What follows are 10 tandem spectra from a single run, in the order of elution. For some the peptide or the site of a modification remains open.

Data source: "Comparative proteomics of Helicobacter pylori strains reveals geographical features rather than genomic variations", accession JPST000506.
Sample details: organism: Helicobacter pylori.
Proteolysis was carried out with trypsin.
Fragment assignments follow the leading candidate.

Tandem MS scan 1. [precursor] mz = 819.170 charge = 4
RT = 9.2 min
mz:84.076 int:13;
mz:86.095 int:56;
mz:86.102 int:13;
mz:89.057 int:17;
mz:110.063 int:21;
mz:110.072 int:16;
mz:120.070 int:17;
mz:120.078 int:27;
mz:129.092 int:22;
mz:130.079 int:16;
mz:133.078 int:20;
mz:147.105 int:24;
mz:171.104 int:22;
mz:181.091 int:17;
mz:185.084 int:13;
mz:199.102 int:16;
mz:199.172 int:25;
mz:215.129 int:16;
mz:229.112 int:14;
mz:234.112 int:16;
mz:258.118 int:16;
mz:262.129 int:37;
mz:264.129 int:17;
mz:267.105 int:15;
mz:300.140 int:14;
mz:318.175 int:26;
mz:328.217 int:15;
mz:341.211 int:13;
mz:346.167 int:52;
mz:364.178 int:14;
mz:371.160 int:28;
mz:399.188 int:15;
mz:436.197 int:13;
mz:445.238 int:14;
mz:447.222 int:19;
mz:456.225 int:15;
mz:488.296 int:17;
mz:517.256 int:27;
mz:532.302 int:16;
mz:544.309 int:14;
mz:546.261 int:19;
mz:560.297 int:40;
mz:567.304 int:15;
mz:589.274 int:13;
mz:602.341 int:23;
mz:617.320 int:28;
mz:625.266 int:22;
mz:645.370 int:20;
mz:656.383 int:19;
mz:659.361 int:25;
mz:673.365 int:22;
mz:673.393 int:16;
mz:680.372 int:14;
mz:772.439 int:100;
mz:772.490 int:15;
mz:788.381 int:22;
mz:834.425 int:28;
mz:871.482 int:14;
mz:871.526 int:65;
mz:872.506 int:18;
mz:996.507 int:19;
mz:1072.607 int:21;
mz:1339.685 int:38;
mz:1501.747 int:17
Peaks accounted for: no ion series assigned
Top hit: unassigned

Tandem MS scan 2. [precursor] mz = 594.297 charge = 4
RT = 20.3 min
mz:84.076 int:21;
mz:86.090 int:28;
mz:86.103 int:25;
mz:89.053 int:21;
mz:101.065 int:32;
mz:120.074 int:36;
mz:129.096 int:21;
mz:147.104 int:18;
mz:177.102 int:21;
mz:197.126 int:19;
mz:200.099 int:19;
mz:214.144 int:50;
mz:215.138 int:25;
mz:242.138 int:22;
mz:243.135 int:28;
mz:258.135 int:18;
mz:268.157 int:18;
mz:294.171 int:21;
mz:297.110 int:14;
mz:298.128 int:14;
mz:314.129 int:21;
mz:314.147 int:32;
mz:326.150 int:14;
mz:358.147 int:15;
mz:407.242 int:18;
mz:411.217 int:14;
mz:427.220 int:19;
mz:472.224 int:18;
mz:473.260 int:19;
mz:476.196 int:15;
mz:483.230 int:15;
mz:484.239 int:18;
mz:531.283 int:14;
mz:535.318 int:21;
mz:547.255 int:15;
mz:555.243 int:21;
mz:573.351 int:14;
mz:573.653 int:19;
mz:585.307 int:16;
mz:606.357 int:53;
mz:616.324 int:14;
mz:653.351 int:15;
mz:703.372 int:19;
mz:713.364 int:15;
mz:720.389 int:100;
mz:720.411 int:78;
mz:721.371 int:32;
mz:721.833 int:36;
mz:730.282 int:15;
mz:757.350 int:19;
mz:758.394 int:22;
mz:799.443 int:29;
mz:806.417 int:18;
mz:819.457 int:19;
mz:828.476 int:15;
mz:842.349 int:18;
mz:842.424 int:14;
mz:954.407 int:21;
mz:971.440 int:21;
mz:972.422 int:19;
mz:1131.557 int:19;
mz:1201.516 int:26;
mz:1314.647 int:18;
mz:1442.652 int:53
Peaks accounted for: 294.17 = y2, 535.32 = y4, 268.16 = y4++, 606.36 = y5, 720.41 = y6, 819.46 = y7, 842.35 = b7, 971.44 = b8, 1442.65 = b12, 721.83 = b12++, 703.37 = y6-NH3, 758.39 = y13-NH3++, 954.41 = b8-NH3, 314.15 = internal NAQ, 427.22 = internal NAQI
Top hit: (cam)-ALNDEELEKVEDLVNAQIFK (25%)

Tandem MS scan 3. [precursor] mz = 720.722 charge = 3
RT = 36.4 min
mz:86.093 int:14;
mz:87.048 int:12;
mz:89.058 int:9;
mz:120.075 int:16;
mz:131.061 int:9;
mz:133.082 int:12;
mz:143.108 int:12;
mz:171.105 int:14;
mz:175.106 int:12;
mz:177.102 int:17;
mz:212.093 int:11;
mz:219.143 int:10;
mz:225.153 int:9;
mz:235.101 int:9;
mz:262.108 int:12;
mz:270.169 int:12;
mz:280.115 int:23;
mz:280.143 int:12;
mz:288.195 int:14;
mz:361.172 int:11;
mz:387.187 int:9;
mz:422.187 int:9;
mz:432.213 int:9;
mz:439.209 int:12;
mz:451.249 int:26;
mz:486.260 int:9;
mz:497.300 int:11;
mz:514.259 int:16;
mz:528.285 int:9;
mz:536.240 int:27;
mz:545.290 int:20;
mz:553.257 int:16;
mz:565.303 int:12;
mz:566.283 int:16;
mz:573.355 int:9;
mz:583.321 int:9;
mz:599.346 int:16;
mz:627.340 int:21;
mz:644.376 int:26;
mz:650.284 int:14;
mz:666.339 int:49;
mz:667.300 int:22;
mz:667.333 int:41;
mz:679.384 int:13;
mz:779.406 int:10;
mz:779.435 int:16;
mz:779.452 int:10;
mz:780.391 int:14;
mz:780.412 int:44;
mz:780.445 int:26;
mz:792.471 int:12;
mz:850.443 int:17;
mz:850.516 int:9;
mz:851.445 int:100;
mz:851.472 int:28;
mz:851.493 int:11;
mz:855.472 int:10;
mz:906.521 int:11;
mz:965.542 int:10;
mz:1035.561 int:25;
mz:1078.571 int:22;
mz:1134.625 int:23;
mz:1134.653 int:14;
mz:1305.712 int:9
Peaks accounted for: 288.20 = y2, 451.25 = y3, 566.28 = y4, 667.33 = y5, 780.41 = y6, 851.47 = y7, 1078.57 = y9, 1305.71 = y11, 171.11 = b2, 270.17 = b3, 644.38 = b6, 855.47 = b8, 650.28 = y5-NH3, 514.26 = b5-NH3, 627.34 = b6-NH3, 432.21 = internal AVFN, 553.26 = internal PNLNN, 666.34 = internal PNLNNL, 86.09 = L/I immonium
Top hit: VAVFNLPNLNNLAITN(deam)YIR (85%)

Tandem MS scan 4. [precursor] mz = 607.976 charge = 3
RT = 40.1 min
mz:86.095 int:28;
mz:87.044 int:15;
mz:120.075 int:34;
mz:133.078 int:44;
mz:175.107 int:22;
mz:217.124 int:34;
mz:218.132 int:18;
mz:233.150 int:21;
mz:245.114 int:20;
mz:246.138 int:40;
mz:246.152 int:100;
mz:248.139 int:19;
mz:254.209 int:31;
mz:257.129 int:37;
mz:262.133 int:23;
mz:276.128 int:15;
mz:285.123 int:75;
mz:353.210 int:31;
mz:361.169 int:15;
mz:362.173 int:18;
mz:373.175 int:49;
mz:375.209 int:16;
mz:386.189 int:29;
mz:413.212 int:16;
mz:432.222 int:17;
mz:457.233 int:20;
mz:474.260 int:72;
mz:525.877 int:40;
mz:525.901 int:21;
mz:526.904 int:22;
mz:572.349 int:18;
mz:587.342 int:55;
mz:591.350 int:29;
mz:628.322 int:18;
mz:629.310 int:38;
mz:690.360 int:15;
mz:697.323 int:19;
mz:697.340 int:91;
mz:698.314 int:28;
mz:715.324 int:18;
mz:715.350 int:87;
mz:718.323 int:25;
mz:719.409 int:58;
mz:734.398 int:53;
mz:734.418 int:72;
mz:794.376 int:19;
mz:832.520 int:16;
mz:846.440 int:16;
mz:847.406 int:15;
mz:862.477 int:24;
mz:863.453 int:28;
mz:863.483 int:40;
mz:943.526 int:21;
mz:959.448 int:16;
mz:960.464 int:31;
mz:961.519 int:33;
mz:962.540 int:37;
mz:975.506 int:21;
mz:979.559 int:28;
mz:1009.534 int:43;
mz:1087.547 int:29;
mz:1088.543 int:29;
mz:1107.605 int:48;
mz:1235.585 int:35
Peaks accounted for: 246.15 = y2, 361.17 = y3, 474.26 = y4, 587.34 = y5, 734.42 = y6, 862.48 = y7, 1009.53 = y8, 285.12 = b2, 628.32 = b5, 715.35 = b6, 959.45 = b8, 1087.55 = b9, 457.23 = y4-NH3, 1088.54 = y9-H2O, 697.34 = b6-H2O, 794.38 = b7-H2O, 257.13 = a2, 373.18 = internal PFQ, 86.10 = L/I immonium, 863.48 = y7 iso1, 960.46 = b8 iso1
Top hit: HFPFVSPFQFILDAR via the M+1 peak (85%)

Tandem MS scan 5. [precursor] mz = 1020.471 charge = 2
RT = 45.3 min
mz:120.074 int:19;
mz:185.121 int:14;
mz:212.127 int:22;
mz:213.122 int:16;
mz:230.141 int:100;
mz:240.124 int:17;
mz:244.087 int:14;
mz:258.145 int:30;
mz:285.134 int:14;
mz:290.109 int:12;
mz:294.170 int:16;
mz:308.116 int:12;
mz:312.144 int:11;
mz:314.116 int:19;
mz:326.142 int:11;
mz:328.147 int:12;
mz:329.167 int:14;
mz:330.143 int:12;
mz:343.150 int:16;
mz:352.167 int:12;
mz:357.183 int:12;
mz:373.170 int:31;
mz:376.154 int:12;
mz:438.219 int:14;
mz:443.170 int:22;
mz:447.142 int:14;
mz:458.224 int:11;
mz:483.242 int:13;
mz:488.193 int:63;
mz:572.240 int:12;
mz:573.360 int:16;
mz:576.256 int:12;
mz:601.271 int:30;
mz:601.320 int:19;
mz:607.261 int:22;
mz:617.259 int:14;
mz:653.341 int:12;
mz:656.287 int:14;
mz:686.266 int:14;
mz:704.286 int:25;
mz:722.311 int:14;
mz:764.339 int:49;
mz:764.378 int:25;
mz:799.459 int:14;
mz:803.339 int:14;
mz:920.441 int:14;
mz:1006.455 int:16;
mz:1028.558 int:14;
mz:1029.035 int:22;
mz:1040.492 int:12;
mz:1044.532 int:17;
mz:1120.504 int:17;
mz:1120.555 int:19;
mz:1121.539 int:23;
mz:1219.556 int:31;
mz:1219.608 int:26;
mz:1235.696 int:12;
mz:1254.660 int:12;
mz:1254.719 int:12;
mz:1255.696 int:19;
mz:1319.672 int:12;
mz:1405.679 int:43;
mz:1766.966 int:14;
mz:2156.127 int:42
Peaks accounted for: 294.17 = y2, 601.32 = y5, 764.38 = y6, 1006.46 = y8, 1120.56 = y9, 1219.61 = y10, 1405.68 = y12, 258.15 = b2, 373.17 = b3, 488.19 = b4, 722.31 = b6, 920.44 = b8, 617.26 = b5-H2O, 704.29 = b6-H2O, 803.34 = b7-H2O, 230.14 = a2, 357.18 = internal NEI, 1121.54 = y9 iso1
Top hit: (cam)-SLDDFSVVNEIYGSYFK (75%)

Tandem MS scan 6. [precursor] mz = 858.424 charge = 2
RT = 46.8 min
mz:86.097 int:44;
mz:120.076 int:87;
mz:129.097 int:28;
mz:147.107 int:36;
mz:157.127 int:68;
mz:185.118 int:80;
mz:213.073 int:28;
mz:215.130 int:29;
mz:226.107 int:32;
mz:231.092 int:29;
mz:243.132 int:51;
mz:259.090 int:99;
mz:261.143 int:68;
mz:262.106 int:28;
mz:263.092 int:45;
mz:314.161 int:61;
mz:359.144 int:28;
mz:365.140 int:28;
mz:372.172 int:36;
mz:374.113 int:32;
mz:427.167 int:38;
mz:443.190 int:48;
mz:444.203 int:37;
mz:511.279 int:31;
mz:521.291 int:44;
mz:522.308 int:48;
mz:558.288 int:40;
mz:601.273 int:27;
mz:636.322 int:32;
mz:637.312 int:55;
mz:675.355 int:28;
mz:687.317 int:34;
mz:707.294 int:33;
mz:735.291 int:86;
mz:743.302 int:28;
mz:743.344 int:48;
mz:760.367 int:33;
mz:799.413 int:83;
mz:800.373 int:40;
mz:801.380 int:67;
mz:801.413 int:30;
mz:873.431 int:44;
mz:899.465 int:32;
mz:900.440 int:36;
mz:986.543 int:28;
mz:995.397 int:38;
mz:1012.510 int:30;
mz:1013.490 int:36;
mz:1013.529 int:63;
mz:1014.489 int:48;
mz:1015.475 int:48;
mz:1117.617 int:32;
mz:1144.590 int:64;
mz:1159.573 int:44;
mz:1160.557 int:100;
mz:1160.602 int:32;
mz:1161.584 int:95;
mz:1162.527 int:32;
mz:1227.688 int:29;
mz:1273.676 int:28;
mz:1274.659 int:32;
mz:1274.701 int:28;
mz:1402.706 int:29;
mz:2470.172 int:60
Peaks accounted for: 147.11 = y1, 522.31 = y4, 637.31 = y5, 800.37 = y6, 899.47 = y7, 1013.49 = y8, 1160.56 = y9, 1273.68 = y10, 1402.71 = y11, 314.16 = b3, 799.41 = b7-H2O, 372.17 = internal LEE, 86.10 = L/I immonium, 1274.66 = y10 iso1, 1274.70 = y10 iso1
Top hit: ALEELFNVYDFLN(deam)K (55%); alternatively ALEELFNVYDFLNK via the M+1 peak (10%); alternatively ALEELFN(deam)VYDFLNK (10%)

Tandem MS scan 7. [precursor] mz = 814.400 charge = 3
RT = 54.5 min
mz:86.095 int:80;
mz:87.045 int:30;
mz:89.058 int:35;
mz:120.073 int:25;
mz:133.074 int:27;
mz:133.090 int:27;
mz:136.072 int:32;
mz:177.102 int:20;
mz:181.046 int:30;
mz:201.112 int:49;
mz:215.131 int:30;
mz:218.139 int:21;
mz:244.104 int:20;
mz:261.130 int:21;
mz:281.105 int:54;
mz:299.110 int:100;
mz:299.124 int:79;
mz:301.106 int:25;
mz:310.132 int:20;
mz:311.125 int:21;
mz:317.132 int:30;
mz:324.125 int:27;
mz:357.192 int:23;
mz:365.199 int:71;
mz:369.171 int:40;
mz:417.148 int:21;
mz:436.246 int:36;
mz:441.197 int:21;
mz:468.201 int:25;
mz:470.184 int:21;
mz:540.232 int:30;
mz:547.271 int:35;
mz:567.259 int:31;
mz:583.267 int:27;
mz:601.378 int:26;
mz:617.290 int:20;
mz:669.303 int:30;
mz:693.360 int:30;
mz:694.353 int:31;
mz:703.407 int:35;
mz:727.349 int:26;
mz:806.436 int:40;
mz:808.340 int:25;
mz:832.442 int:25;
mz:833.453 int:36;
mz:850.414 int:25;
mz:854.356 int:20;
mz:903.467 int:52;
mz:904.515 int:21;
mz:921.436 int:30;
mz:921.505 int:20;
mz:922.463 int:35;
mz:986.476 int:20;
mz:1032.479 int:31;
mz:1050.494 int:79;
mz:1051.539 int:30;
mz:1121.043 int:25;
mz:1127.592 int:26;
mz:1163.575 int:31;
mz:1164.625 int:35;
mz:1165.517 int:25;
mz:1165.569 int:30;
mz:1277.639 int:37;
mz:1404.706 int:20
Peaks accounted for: 218.14 = y2, 436.25 = y4, 693.36 = y6, 806.44 = y7, 921.44 = y8, 1163.58 = y10, 986.48 = y16++, 1121.04 = y19++, 922.46 = b8, 1050.49 = b9, 1165.57 = b10, 583.27 = b10++, 547.27 = y5-NH3, 903.47 = y8-H2O, 1032.48 = b9-H2O, 86.10 = L/I immonium
Top hit: LSVGIEH(cam)EQDLLEDLEQAFAK (45%); alternatively LSVGIEHE(cam)QDLLEDLEQAFAK (10%); alternatively LSVGIE(cam)HEQDLLEDLEQAFAK (10%)
Positional isomers that this scan does not fully resolve.

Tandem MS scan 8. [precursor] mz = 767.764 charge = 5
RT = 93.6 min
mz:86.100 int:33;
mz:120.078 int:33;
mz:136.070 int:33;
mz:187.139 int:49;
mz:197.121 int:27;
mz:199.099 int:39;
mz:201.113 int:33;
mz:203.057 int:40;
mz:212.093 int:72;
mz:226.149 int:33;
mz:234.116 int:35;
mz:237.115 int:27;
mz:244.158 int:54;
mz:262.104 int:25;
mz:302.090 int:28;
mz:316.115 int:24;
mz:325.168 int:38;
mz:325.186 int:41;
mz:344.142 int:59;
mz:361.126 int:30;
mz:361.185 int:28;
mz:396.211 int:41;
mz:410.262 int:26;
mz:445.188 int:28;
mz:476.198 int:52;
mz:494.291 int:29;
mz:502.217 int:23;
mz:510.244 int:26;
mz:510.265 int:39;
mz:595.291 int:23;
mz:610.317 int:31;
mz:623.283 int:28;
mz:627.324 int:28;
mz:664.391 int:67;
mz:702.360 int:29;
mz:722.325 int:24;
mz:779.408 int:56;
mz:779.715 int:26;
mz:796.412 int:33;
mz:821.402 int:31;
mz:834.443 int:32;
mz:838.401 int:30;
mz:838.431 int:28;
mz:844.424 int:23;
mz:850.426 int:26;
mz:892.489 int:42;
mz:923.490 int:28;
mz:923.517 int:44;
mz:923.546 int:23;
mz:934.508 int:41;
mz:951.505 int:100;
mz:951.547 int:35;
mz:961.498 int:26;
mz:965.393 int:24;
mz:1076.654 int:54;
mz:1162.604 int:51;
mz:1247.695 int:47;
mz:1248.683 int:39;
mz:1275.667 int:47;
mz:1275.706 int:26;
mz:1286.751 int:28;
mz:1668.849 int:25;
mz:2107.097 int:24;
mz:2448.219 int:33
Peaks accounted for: 244.16 = y2, 796.41 = y7, 834.44 = y15++, 951.51 = y26+++, 361.13 = b4, 722.33 = b7, 779.41 = y7-NH3, 965.39 = b9-H2O, 120.08 = F immonium
Top hit: SDGTPTYNFVVTIDDALM(cam)GITDVIRGDDHLSNTPK (10%); alternatively SDGTPTYNFVVTIDD(cam)ALMGITDVIRGDDHLSNTPK (10%); alternatively SDGTPTYNFVVTID(cam)DALMGITDVIRGDDHLSNTPK (10%)
Positional isomers that this scan does not fully resolve.

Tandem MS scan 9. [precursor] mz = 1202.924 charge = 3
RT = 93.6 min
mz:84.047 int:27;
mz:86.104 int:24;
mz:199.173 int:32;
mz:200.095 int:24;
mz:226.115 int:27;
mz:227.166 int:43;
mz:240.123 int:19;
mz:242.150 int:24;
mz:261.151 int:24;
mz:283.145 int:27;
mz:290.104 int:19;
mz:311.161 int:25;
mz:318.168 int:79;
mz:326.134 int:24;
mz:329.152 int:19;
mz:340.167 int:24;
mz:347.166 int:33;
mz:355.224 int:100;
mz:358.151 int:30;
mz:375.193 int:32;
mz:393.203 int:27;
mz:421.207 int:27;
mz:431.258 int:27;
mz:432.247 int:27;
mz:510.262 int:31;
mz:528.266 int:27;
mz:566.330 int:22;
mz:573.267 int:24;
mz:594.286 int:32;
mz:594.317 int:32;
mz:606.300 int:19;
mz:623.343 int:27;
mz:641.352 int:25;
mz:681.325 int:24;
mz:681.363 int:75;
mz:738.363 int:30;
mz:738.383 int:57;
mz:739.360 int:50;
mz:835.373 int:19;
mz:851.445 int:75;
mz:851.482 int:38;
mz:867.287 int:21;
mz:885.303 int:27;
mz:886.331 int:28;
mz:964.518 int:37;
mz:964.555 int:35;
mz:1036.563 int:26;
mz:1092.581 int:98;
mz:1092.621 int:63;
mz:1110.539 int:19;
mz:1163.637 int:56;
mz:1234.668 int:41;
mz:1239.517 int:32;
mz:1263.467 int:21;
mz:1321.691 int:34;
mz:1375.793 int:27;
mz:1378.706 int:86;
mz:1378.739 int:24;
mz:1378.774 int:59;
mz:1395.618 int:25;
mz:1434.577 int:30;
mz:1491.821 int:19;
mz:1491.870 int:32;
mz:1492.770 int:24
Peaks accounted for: 261.15 = y2, 318.17 = y3, 431.26 = y4, 594.32 = y5, 851.45 = y8, 964.56 = y9, 1092.62 = y11, 1163.64 = y12, 1234.67 = y13, 1321.69 = y14, 1378.74 = y15, 1491.82 = y16, 227.17 = b2, 355.22 = b3, 566.33 = b5, 681.36 = b6, 738.38 = b7, 1110.54 = b12, 1239.52 = b13, 835.37 = b9-NH3, 1395.62 = b15-H2O, 199.17 = a2, 242.15 = internal GAI, 421.21 = internal LGSY
Top hit: LIQPNN(deam)GGGGSNESSGFGLGSAILGSAAGAILGSYIGNK (55%); alternatively LIQPNNGGGGSN(deam)ESSGFGLGSAILGSAAGAILGSYIGNK (15%); alternatively LIQPNNGGGGSNESSGFGLGSAILGSAAGAILGSYIGNK via the M+1 peak (5%)

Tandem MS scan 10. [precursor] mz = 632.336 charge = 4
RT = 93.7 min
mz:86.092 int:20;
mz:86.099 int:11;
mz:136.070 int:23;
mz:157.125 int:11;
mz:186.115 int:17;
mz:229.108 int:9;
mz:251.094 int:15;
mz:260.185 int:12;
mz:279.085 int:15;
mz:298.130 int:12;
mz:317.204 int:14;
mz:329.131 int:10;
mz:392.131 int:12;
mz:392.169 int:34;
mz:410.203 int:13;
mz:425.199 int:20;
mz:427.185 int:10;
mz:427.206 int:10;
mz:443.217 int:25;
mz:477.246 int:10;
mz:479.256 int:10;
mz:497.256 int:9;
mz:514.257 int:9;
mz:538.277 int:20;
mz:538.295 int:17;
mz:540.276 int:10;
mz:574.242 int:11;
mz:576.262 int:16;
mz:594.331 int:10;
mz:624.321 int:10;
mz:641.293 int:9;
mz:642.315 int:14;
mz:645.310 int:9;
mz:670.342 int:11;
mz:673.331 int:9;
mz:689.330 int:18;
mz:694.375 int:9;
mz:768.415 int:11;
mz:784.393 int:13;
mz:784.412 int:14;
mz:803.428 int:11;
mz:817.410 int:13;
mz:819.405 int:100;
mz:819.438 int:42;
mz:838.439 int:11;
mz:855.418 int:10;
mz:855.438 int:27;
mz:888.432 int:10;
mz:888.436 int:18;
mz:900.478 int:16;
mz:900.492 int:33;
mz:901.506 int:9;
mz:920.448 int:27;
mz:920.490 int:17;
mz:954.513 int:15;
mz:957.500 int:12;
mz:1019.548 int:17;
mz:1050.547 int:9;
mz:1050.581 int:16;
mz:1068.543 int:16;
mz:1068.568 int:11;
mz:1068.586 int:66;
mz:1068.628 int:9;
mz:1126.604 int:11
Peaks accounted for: 260.19 = y2, 803.43 = y7, 900.49 = y8, 1068.59 = y10, 443.22 = b4, 784.41 = b7, 855.44 = b8, 954.51 = b9, 920.49 = y17-H2O++, 425.20 = b4-H2O, 538.30 = b5-H2O, 838.44 = b8-NH3, 1050.58 = b10-NH3, 427.21 = internal PTEV, 86.10 = L/I immonium, 901.51 = y8 iso1
Top hit: (cam)-GVQTLLDAVIDYLPAPTEVVDIK (35%)